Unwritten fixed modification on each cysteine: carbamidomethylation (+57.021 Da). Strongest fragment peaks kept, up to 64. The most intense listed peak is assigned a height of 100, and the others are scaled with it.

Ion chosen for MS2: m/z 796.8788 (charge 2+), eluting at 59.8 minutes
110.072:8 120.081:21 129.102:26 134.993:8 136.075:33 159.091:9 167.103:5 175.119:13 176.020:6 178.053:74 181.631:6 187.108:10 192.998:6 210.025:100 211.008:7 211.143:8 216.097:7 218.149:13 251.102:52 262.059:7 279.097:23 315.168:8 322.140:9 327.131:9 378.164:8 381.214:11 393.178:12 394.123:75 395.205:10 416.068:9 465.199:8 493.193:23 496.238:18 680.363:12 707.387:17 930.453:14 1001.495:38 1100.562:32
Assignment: DYDVVASYAIDYAK - 0.99
Modifications: none
Calculated mass: 1591.7406 Da
Error: +1.5 ppm
Explained intensity: 54%
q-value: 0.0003
Peaks accounted for:
394.123 → b(3)
251.102 → a(2)
1001.495 → y(9)
136.075 → immonium Y
1100.562 → y(10)
129.102 → y(1)-H2O
279.097 → b(2)
493.193 → b(4)
496.238 → y(4)
930.453 → y(8)
218.149 → y(2)
393.178 → internal ASYA
680.363 → y(6)
381.214 → y(3)
322.140 → internal ASY
465.199 → a(4)
378.164 → internal YDV

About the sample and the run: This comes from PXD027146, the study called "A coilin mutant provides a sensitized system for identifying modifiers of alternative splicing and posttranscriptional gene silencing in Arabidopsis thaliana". Sample organism: Arabidopsis thaliana. Sample conditions: strain: Col-0; material: seedlings; time: 2 weeks old. Protease for the digest: trypsin. Fragment spectra were generated by HCD and measured on Q Exactive.